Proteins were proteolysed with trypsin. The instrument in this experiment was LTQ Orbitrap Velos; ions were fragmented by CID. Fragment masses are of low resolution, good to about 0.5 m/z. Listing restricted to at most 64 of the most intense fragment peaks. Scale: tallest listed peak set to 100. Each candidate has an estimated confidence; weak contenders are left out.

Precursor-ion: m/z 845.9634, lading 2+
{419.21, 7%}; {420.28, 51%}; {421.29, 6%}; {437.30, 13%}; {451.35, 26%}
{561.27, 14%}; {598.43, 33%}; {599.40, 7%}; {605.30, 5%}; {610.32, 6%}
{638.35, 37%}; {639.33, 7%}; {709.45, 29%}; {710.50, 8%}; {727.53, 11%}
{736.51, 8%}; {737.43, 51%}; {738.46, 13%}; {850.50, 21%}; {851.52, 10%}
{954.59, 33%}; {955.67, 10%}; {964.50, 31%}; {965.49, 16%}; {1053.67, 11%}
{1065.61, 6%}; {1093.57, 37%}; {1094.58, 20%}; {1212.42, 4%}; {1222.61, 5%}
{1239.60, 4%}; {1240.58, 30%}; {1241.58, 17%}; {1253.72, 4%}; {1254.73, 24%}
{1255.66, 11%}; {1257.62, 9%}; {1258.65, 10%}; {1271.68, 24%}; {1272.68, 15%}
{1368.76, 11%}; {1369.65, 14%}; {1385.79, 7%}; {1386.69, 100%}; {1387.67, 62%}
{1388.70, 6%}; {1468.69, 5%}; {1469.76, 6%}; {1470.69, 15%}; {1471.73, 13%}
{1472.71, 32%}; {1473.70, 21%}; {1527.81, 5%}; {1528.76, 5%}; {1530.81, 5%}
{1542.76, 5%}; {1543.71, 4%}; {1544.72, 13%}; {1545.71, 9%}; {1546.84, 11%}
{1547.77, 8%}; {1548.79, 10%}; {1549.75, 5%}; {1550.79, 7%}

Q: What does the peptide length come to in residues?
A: 8 residues long.

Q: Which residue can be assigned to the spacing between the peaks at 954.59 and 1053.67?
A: A difference of 99.08 is observed; it matches valine (V), residue mass 99.07.

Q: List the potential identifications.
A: [iTRAQ8plex]-DW[Dioxidation]VLNEFK[iTRAQ8plex]
Conf.: strong, 90%

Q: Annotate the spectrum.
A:
mz,ion
451.35,y1
598.43,y2
727.53,y3
954.59,y5
1053.67,y6
1271.68,y7
420.28,b1
638.35,b2
737.43,b3
850.50,b4
964.50,b5
1093.57,b6
1240.58,b7
1253.72,y7-H2O
1254.73,y7-NH3
1222.61,b7-H2O
610.32,a2
709.45,a3
1065.61,a6
599.40,y2 M+1
639.33,b2 M+1
738.46,b3 M+1
851.52,b4 M+1
955.67,y5 M+1
965.49,b5 M+1
1094.58,b6 M+1
1241.58,b7 M+1
1255.66,y7-NH3 M+1
1272.68,y7 M+1

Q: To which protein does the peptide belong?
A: Probable ATP-dependent RNA helicase DDX5 (Ddx5, A0A8I6G4Y3, Rattus norvegicus), residues 383 to 390.

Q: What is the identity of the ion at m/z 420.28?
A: m/z 420.28 is assigned as b1, that is, the first residue (D), charge 1+.

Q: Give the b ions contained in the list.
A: b1, b2, b3, b4, b5, b6 and b7.